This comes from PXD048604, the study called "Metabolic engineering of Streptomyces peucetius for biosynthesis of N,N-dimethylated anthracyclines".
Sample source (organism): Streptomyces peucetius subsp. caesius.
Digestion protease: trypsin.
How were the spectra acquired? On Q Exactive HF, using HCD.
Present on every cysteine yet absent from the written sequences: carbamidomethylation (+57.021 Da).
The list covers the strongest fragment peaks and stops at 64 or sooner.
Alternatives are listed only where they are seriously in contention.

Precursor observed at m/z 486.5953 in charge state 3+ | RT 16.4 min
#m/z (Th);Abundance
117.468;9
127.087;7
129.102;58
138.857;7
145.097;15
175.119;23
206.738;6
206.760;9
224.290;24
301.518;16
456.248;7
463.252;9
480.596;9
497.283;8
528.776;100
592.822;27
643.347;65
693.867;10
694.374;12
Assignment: ATTKPEREEQLR, high
Modifications: none | Theoretical neutral mass: 1456.7634 Da | Mass error: +0.5 ppm | Share of listed intensity explained: 64% | Precursor neutral mass: 1456.764 Da
Ions assigned: [(175.119, "y1 +R"), (528.776, "y8++"), (592.822, "y9++ +K"), (643.347, "y10++ +T"), (693.867, "y11++ +T"), (145.097, "a2"), (480.596, "parent-H2O+++"), (456.248, "internal TKPE"), (694.374, "y11++ isotope")]